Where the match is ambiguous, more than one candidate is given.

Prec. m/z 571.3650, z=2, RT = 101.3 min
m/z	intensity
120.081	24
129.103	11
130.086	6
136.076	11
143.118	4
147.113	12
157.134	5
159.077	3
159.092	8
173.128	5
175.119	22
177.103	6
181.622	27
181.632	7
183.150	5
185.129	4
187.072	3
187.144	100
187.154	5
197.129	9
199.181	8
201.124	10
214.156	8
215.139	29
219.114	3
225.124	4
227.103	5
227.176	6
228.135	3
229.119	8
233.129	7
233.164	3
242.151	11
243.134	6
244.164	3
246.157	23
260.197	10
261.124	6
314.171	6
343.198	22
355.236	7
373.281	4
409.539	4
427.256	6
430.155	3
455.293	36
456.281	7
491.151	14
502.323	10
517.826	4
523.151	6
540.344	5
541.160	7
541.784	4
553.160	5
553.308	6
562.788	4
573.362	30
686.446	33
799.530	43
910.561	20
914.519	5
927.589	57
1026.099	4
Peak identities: 187.144 = a2; 927.589 = y8; 799.530 = y7; 455.293 = y8-H2O++; 686.446 = y6; 573.362 = y5; 215.139 = b2; 343.198 = b3; 910.561 = y8-NH3; 147.113 = y1; 129.103 = y1-H2O; 242.151 = int. LQ; 260.197 = y2; 502.323 = y4; 197.129 = b2-H2O; 214.156 = int. LQ-CO; 199.181 = int. LL-CO; 355.236 = int. LQL; 456.281 = b4; 130.086 = y1-NH3; 227.176 = int. LL; 243.134 = int. EI; 314.171 = int. LAE; 427.256 = int. LLAE; 157.134 = int. LA-CO; 373.281 = y3; 185.129 = int. LA; 225.124 = int. EI-H2O
Top hit: TLQLLAEILK
Reliability: secure, 99%
Mods: none
Elemental formula: C53H96N12O15
Calculated mass: 1140.7118 Da
Cleavages seen: 8 of 9
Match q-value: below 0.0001
Precursor neutral mass: 1140.715 Da

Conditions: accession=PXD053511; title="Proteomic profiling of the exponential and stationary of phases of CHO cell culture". The sample derives from Cricetulus griseus. Cells treated briefly with cycloheximide, pelleted, RIPA lysis with sonication, semi-automated SP3 tryptic digestion; nano-LC C18 (50 cm PepMap) 140 min gradient, Orbitrap Eclipse positive-mode DDA with HCD, Orbitrap MS2. Sample details: strain: CHO-K1GS (non-antibody producing); material: cell pellet; medium: CD FortiCHO with 4 mM L-glutamine; treatment: cycloheximide before harvest; dose: 100 µg/ml for 5 min; time: 96 h (exponential phase). Proteins were proteolysed with trypsin. MS2 spectra: HCD, acquired on Orbitrap Eclipse.